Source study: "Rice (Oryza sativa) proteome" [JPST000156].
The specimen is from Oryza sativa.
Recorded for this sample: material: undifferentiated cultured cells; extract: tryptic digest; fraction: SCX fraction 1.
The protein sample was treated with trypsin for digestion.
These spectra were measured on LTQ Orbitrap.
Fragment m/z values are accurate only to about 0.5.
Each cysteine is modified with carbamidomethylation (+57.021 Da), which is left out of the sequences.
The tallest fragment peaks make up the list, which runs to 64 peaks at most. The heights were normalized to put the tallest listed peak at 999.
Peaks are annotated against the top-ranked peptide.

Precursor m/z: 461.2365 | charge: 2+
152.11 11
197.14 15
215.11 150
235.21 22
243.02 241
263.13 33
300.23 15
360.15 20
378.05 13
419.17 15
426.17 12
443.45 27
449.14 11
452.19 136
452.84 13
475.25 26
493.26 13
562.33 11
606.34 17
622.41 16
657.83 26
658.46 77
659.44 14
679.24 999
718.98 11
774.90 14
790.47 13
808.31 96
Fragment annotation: y5 (475.25), y7 (679.24), y8 (808.31), b2 (243.02), a2 (215.11), parent-H2O++ (452.19)
Ranked matches:
1) LEGFDAAAK 99%
Calculated monoisotopic mass: 920.4603 Da
Bonds covered: 3 of 8
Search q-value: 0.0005
Neutral mass: 920.458 Da
Order not shown by the fragments: G3-F4, D5-K9